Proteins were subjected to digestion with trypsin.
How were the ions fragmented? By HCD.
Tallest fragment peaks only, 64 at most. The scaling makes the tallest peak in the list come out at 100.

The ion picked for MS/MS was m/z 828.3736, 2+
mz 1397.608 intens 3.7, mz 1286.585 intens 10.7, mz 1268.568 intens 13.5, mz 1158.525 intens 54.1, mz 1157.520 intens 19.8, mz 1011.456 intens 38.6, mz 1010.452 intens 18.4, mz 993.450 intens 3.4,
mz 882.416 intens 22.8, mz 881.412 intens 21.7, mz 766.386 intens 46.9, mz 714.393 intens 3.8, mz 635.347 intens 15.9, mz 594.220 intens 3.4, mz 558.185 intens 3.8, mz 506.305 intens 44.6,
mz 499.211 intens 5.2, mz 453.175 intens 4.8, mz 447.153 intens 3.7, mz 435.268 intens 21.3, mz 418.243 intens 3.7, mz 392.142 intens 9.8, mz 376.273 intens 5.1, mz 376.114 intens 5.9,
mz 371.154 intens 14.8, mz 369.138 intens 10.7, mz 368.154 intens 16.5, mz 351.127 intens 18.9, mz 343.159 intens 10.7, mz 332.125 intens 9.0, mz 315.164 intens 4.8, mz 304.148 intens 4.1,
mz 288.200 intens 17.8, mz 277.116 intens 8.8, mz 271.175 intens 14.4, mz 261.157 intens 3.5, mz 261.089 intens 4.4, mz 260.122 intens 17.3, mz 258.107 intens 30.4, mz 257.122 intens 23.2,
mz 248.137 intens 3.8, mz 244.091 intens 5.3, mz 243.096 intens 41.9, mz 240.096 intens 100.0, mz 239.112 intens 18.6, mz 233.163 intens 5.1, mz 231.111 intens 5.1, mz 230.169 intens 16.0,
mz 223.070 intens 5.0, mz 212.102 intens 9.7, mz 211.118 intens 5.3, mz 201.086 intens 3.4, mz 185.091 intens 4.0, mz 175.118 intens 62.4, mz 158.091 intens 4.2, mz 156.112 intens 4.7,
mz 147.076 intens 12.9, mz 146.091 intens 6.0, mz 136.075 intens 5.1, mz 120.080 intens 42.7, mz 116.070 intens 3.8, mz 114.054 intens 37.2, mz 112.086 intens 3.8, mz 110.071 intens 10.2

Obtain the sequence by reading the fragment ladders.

The precursor at m/z 828.3736 with charge 2+ has a neutral mass of 1654.733 Da.

y ladder (C-terminus first), start = water + proton (19.018):
y1 175.118: +156.100 = R
y2 288.200: +113.082 = L/I
y3 435.268: +147.068 = F
y4 506.305: +71.037 = A
y5 635.347: +129.042 = E
y6 766.386: +131.039 = M
y7 881.412: +115.026 = D
y8 1010.452: +129.040 = E
y9 1157.520: +147.068 = F
Remainder from the last y ion to MH+: 498.22 = a stretch that the mass alone does not identify

b-ion ladder, read starting at the N-terminus, from a single proton (1.007):
b1 114.054: +113.047 = A with the terminal +42.01
b2 243.096: +129.042 = E
b3 371.154: +128.058 = Q
b4 499.211: +128.057 = Q

(+42.01)-AEQQFEDMEAFLR matches; calculated mass 1654.730 Da. Caveat: nothing in these steps tells L from I.

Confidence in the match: 0.99
Identified fragments: internal EQ-H2O at 240.096; y1 at 175.118; y6 at 766.386; y4 at 506.305; Imm-F at 120.080; b2 at 243.096; b1 at 114.054; internal EQ at 258.107; internal QQ at 257.122; y7 isotope at 882.416; y7 at 881.412; y3 at 435.268; y9 at 1157.520; y8 at 1010.452; y2 at 288.200; y5 at 635.347; b3 at 371.154; y2-NH3 at 271.175; a3 at 343.159; internal FED at 392.142; internal MEA at 332.125; internal FE at 277.116; internal EDM at 376.114; b4 at 499.211; internal FL-CO at 233.163; internal ME at 261.089; y1-NH3 at 158.091; Imm-R-NH3 at 112.086; y3-NH3 at 418.243; internal DMEA at 447.153; internal FL at 261.157; internal EA at 201.086